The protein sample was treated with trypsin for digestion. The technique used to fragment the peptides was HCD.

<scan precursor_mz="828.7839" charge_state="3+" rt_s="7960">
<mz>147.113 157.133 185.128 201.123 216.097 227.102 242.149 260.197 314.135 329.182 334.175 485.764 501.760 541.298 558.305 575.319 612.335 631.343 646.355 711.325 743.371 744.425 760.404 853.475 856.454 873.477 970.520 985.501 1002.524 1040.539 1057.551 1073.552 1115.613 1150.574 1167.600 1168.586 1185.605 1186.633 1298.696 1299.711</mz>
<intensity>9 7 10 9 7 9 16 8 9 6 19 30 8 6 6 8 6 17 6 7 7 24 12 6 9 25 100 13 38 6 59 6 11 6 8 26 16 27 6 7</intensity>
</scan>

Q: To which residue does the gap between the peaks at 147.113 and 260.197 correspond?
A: The separation is 113.084, consistent with leucine or isoleucine (L/I) at residue mass 113.084.

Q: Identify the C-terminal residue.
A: K (lysine).

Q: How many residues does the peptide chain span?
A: 22 residues in total.

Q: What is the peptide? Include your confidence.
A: LGYLQANIELALQSPELNQELK
Est. probability: 0.99

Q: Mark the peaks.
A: y8 at 970.520; y9 at 1057.551; b9 at 1002.524; y8 2+ at 485.764; y10-NH3 at 1168.586; b8 at 873.477; y6 at 744.425; b3 at 334.175; y5 at 631.343; int. LQ at 242.149; y10 at 1185.605; b9-NH3 at 985.501; b7 at 760.404; b10 at 1115.613; int. LA at 185.128; y1 at 147.113; b8-NH3 at 856.454; int. SPE at 314.135; int. PE at 227.102; y10-H2O at 1167.600; y2 at 260.197; b5 at 575.319; b7-NH3 at 743.371; int. LA-CO at 157.133; int. QS at 216.097; int. LQS at 329.182; y11 at 1298.696; b6 at 646.355

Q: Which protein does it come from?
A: UTP--glucose-1-phosphate uridylyltransferase (B9G79_00795, A0A1Z3N402, Bdellovibrio bacteriovorus), residues 262 to 283.